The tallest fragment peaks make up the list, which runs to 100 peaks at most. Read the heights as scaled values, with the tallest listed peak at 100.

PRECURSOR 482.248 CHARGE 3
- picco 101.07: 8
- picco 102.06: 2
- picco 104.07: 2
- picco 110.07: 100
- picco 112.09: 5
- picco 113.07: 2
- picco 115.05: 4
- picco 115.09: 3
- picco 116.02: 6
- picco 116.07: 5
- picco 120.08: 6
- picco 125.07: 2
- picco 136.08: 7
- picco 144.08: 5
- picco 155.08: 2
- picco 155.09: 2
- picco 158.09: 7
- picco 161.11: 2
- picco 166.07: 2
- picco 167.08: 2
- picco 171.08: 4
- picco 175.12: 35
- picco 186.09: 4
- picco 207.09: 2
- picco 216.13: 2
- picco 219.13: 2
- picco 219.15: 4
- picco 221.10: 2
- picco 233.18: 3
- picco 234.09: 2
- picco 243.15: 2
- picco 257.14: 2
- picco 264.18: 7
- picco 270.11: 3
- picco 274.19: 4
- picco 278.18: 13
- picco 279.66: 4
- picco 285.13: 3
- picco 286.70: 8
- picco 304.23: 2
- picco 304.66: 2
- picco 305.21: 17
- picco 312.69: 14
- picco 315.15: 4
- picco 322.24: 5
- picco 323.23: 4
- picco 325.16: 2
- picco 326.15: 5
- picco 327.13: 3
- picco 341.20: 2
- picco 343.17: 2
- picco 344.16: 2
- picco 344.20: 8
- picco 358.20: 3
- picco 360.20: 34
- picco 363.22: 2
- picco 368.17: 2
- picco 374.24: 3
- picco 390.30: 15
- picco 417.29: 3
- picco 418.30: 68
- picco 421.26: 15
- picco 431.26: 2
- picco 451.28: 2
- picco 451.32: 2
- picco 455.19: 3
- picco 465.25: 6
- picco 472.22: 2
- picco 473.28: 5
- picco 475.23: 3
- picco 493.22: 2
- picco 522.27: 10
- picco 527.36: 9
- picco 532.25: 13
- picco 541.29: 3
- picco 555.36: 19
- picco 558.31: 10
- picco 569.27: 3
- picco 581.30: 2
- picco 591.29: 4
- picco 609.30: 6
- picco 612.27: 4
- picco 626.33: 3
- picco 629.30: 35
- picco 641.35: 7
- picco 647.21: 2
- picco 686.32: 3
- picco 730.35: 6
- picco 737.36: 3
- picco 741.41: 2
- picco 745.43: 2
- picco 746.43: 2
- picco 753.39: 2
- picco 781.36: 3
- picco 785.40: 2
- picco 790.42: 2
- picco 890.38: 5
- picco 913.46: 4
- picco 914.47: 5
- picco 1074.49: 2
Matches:
1. [+304.2071]-LHC[+57.0215]TPGDGQR (confidence 99%)
Mods: a TMTpro tag on the N-terminus and carbamidomethylation on C3; Molecular formula: C53[13C]7H98N18[15N]2O19S; Monoisotopic mass: 1443.7213 Da; Intensity explained: 60%; From protein: 2',5'-phosphodiesterase 12 (PDE12, Q6L8Q7); Position in protein: 248-257; Observed mass: 1443.722 Da; Order taken from the database: G8-Q9
What each peak is:
imm Q 101.07
imm H 110.07
imm R-NH3 112.09
int(PG) 155.08
y1-NH3 158.09
y1 175.12
int(GQ) 186.09
int(PGD) 270.11
b2++ 278.18
cleaved tag 305.21
y6++ 315.15
int(PGDG) 327.13
y3-NH3 343.17
b3++ 358.20
y3 360.20
a1 390.30
b1 418.30
int(PGDGQ) 455.19
y4 475.23
a2 527.36
y5 532.25
b2 555.36
y6-NH3 612.27
y6 629.30
y7 730.35
y8 890.38

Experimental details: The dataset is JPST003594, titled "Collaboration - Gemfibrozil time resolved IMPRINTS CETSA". This sample is of Homo sapiens origin. Sample details: strain: PC3; fraction: 7. Cleaved with trypsin. Fragmentation by HCD; spectra measured on Q Exactive.